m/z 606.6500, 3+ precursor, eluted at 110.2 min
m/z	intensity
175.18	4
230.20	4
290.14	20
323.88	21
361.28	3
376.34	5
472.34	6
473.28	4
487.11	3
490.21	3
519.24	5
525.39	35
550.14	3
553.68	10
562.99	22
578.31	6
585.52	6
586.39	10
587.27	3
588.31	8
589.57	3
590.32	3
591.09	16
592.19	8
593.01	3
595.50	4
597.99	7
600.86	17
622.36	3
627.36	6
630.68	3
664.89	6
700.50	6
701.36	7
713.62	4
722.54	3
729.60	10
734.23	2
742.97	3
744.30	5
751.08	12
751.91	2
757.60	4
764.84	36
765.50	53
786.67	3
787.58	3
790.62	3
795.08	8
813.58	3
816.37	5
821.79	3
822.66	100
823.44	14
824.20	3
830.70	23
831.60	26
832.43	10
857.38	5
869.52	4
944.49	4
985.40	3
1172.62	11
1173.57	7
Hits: {"[+229.1629]-MGTSPLQIDRAEDR": "99%"}
Mods: a TMT 6/10/11-plex tag on the N-terminus; Elemental formula: C72[13C]4H129N22[15N]O26S; Theoretical neutral mass: 1816.9304 Da; Error: -1.2 ppm; Cleavages seen: 9 of 13; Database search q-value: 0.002; Source protein: Carbamoyl-phosphate synthase [ammonia], mitochondrial (Cps1, P07756); Position in protein: 1076-1089; Organism: Rattus norvegicus; Observed mass: 1816.928 Da; Specificity: one end was not made by the enzyme; Order not fixed by the main ion series: G2-T3, S4-L6, I8-D9
Assignments: 175.18: y1+, 290.14: y2+, 323.88: y5++, 361.28: b1+, 490.21: y4+, 519.24: b3+, 588.31: b4-H2O+, 600.86: prec-H2O+++, 664.89: b10++, 700.50: b11++, 729.60: y13++, 744.30: y6-NH3+, 764.84: b12++, 816.37: b6+, 822.66: b13++, 944.49: b7+, 1172.62: b9+, 1173.57: b9+ 13C

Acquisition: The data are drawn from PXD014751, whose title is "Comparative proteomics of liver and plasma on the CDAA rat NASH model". Sample from Rattus norvegicus. Liver homogenised, or plasma depleted of six abundant proteins; SDS denaturation, TCEP/iodoacetamide, acetone precipitation, trypsin/LysC digest, TMT labelling, high-pH reversed-phase fractionation into 8 fractions; nanoLC C18 75 cm, Orbitrap Fusion Lumos SPS-MS3. The sample: strain: Han Wistar (RjHan:WI); time: 12 weeks on diet; diet: CDAA and CSAA animals mixed in one TMT plex. Protease for the digest: trypsin. For these measurements the instrument was Orbitrap Fusion Lumos and fragmentation was done by CID. Fragment m/z values are accurate only to about 0.5.